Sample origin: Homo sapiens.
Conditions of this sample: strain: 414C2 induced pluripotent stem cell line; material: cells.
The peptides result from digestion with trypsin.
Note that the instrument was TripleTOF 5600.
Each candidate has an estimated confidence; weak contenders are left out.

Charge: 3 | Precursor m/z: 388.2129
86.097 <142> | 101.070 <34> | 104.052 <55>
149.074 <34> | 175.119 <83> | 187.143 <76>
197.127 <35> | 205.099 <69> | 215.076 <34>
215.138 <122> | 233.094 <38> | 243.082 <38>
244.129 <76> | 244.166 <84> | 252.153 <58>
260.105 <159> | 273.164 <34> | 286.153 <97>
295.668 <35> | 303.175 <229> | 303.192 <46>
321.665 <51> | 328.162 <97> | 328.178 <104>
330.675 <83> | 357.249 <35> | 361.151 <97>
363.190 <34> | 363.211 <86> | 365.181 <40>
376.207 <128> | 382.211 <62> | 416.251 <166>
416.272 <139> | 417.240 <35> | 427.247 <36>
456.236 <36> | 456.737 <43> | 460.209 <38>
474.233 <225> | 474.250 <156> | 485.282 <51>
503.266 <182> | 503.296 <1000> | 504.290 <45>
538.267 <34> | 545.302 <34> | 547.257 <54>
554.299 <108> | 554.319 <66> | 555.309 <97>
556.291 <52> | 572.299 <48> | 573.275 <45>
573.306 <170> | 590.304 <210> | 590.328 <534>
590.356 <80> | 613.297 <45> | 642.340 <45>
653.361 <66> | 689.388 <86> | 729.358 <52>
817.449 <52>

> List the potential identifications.
LTMQVSSLQR (prob. 0.99)

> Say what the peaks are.
m/z 86.097: immonium L/I
m/z 101.070: immonium Q
m/z 104.052: immonium M
m/z 175.119: y1
m/z 187.143: a2
m/z 197.127: b2-H2O
m/z 205.099: internal TM-CO
m/z 215.138: b2
m/z 233.094: internal TM
m/z 252.153: y4 2+
m/z 260.105: internal MQ
m/z 286.153: y2-NH3
m/z 295.668: y5 2+
m/z 303.175: y2
m/z 361.151: internal TMQ
m/z 382.211: precursor-H2O 3+
m/z 456.236: b4-H2O
m/z 474.233: b4
m/z 485.282: y4-H2O
m/z 503.296: y4
m/z 556.291: b5-NH3
m/z 573.306: b5
m/z 590.328: y5
m/z 642.340: b6-H2O
m/z 689.388: y6
m/z 729.358: b7-H2O
m/z 817.449: y7